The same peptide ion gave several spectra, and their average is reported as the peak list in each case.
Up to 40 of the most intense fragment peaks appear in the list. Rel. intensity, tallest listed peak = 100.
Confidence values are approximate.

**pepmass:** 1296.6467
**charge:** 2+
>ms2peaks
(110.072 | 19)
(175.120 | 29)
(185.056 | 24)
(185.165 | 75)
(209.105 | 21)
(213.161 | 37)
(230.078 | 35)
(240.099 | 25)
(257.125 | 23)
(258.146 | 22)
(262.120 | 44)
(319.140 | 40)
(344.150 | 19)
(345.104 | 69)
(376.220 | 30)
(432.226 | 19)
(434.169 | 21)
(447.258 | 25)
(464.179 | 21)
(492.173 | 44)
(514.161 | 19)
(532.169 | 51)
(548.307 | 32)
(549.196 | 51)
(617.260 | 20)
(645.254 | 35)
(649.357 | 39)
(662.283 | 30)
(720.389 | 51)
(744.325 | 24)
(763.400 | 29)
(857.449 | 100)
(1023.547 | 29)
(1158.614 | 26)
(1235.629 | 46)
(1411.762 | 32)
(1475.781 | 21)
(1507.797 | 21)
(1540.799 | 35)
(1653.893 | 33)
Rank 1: VIN(+0.98)DN(+0.98)FGIIEGLM(+15.99)TTVHATTATQK
Certainty: fairly confident
Mods: deamidation on N3, deamidation on N5 and oxidation on M13
Formula: C112H182N28O40S
Monoisotopic mass: 2591.2789 Da
Explained intensity: 44%
Cleavages seen: 8 of 23
Protein: Glyceraldehyde-3-phosphate dehydrogenase A (gapA, P0A9B2)
Position in protein: 161-184
Peak labels: 376.220 = y3, 447.258 = y4, 548.307 = y5, 649.357 = y6, 720.389 = y7, 857.449 = y8, 1158.614 = y11, 213.161 = b2, 258.146 = y2-NH3, 1411.762 = y14-CH4SO, 1540.799 = y15-CH4SO, 1653.893 = y16-CH4SO, 744.325 = b7-H2O, 185.165 = a2, 344.150 = IN(+0.98)D internal, 110.072 = immonium H

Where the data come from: Source organism: Escherichia coli. Fragmented using HCD.